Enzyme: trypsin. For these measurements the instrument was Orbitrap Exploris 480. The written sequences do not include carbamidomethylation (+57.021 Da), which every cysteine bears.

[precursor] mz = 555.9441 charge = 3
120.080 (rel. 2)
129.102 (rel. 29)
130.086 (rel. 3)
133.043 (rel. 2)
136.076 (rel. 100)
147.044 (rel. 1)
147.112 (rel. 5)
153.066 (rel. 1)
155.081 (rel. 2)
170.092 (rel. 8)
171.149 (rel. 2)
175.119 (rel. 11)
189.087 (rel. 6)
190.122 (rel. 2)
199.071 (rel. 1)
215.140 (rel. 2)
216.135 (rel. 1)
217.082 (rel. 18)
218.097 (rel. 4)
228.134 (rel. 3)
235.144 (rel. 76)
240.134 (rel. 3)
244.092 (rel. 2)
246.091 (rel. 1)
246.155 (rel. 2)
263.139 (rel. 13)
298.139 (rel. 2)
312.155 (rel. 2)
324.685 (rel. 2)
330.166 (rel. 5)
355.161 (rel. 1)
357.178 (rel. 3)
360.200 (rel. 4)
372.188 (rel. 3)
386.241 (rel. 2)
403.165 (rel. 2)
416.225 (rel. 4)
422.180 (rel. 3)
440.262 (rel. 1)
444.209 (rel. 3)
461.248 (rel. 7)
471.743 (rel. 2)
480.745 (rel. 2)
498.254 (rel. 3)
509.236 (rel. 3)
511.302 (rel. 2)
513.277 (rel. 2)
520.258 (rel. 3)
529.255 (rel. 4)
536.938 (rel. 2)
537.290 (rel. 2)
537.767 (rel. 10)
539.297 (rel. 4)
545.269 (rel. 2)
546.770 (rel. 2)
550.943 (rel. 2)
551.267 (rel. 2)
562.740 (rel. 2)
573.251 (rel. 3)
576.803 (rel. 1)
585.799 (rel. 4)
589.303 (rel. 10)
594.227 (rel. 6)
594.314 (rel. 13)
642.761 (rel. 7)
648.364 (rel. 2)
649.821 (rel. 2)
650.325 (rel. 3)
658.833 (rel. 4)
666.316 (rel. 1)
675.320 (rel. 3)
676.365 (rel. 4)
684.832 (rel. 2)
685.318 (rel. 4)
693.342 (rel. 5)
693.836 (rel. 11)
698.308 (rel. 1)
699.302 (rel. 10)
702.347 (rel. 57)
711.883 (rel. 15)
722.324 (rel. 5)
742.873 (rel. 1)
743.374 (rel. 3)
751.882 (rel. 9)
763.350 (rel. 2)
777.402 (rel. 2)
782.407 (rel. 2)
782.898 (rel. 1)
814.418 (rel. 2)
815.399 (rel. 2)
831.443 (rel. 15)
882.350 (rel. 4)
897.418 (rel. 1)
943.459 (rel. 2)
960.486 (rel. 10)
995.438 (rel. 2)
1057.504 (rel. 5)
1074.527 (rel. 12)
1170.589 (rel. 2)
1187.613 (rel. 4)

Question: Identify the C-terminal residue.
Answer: Arginine, i.e. R.

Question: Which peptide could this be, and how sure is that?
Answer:
#1 YVSELNEKNQTNAR, 99%

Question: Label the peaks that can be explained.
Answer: 175.119 = y1 | 246.155 = y2 | 360.200 = y3 | 461.248 = y4 | 589.303 = y5 | 831.443 = y7 | 416.225 = y7 2+ | 960.486 = y8 | 480.745 = y8 2+ | 1074.527 = y9 | 537.767 = y9 2+ | 1187.613 = y10 | 594.314 = y10 2+ | 658.833 = y11 2+ | 702.347 = y12 2+ | 751.882 = y13 2+ | 263.139 = b2 | 814.418 = y7-NH3 | 943.459 = y8-NH3 | 471.743 = y8-H2O 2+ | 1057.504 = y9-NH3 | 529.255 = y9-NH3 2+ | 1170.589 = y10-NH3 | 585.799 = y10-NH3 2+ | 649.821 = y11-H2O 2+ | 650.325 = y11-NH3 2+ | 693.342 = y12-H2O 2+ | 693.836 = y12-NH3 2+ | 742.873 = y13-H2O 2+ | 743.374 = y13-NH3 2+ | 235.144 = a2 | 189.087 = int. SE-CO | 199.071 = int. SE-H2O | 217.082 = int. SE | 228.134 = int. LN | 244.092 = int. NE | 312.155 = int. SEL-H2O | 330.166 = int. SEL | 357.178 = int. ELN | 372.188 = int. NEK | 444.209 = int. SELN | 136.076 = imm. Y

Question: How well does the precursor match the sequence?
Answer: m/z (calc) = 555.9445; error = -0.8 ppm.

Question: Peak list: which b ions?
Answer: b2.